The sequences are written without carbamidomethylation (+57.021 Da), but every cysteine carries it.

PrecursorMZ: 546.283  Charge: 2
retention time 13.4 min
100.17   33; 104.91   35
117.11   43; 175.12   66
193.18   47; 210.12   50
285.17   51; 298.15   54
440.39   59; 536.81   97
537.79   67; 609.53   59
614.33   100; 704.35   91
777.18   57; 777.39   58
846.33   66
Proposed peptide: GTRYPEVNR
ID confidence: 0.99
Modifications: none
Theoretical neutral mass: 1090.5520 Da
Intensity explained: 36%
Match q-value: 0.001
Taxon: Homo sapiens
Measured neutral mass: 1090.551 Da
What each peak is:
100.17   33 [?]; 104.91   35 [?]
117.11   43 [?]; 175.12   66 [y1]
193.18   47 [?]; 210.12   50 [?]
285.17   51 [?]; 298.15   54 [b3-NH3]
440.39   59 [?]; 536.81   97 [?]
537.79   67 [?]; 609.53   59 [?]
614.33   100 [y5]; 704.35   91 [b6]
777.18   57 [?]; 777.39   58 [y6]
846.33   66 [?]

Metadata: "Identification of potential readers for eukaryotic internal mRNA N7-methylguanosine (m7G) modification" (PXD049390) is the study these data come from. The sample was sourced from Homo sapiens. Proteolysis: trypsin. Source instrument: Orbitrap Fusion Lumos.